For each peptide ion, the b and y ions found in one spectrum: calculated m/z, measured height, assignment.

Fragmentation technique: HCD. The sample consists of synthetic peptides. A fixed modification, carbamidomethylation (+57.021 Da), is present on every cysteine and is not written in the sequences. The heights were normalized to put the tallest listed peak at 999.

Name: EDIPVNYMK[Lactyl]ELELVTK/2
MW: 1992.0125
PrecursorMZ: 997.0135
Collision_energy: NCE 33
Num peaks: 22
147.113 231 y1
245.077 999 b2
248.160 572 y2
347.229 272 y3
358.161 147 b3
455.214 98 b4
460.313 298 y4
554.282 66 b5
589.356 228 y5
663.355 22 y10^2+
702.440 290 y6
720.376 26 y11^2+
818.437 336 y13^2+
831.388 31 b7
831.482 366 y7
874.979 26 y14^2+
1031.598 589 y8
1162.639 581 y9
1325.702 407 y10
1439.745 734 y11
1538.813 153 y12
1635.866 310 y13

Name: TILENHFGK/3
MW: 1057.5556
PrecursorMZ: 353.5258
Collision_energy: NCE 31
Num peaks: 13
147.113 999 y1
204.134 40 y2
215.139 83 b2
301.656 6 y5^2+
351.203 33 y3
366.177 11 y6^2+
422.719 155 y7^2+
428.222 6 b7^2+
479.261 25 y8^2+
488.262 7 y4
602.305 55 y5
731.347 58 y6
844.431 3 y7

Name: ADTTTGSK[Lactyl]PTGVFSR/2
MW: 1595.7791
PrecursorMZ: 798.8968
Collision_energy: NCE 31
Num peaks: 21
175.119 329 y1
187.071 91 b2
288.119 142 b3
409.219 192 y3
482.267 262 y8^2+
490.214 46 b5
508.288 26 y4
547.236 24 b6
565.309 89 y5
634.268 58 b7
655.341 20 y12^2+
666.357 6 y6
668.325 10 b13^2+
763.410 999 y7
834.384 31 b8
963.526 149 y8
1032.484 17 b10
1050.558 119 y9
1107.579 430 y10
1208.627 242 y11
1309.675 47 y12

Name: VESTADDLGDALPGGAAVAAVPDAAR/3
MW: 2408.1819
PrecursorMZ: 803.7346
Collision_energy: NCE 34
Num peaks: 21
175.119 474 y1
229.118 130 b2
265.140 50 y5^2+
316.150 110 b3
317.193 301 y3
529.273 732 y5
611.831 132 y14^2+
628.341 340 y6
699.378 701 y7
770.416 999 y8
831.373 69 b8
869.484 423 y9
940.521 273 y10
1003.421 72 b10
1011.558 66 y11
1047.527 107 y23^2+
1068.580 107 y12
1074.459 163 b11
1125.601 183 y13
1187.543 229 b12
1222.654 502 y14